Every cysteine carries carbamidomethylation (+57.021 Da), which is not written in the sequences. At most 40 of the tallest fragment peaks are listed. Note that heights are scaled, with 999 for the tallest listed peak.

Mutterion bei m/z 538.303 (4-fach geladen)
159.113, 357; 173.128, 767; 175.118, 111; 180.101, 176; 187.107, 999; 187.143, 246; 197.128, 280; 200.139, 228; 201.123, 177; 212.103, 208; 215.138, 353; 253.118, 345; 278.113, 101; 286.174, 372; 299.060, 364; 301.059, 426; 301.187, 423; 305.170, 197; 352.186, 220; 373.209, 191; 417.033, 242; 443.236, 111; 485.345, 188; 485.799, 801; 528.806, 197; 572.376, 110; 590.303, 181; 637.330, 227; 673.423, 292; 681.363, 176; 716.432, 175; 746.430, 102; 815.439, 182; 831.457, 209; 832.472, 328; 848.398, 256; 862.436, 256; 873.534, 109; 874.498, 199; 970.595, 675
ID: SIEHAVQNSTLPSITSPIKK
Certainty: 90%
Elemental formula: C94H160N26O31
Monoisotopic mass: 2149.1743 Da
Intensity explained: 29%
Source protein: GB1/RHD3-type G domain-containing protein (NEZAVI_LOCUS4871, A0A9P0H4D0)
Location: 535-554
Species: Nezara viridula
Order not fixed by the main ion series: S1-I2, E3-V6, Q7-L11, S13-I14, P17-K20
Interpreted peaks: [(173.128, "a2"), (201.123, "b2"), (485.345, "y4"), (485.799, "y9 2+"), (572.376, "y5"), (637.330, "b6"), (673.423, "y6"), (873.534, "y8"), (970.595, "y9")]

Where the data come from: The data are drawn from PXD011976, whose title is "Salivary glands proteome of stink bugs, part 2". The sample was obtained from Nezara viridula. Sample details: material: salivary glands; sex and stage: mature female; extract: soluble protein extract, trypsin digest. Peptides were produced with trypsin as the protease. The instrument used was Q Exactive Plus.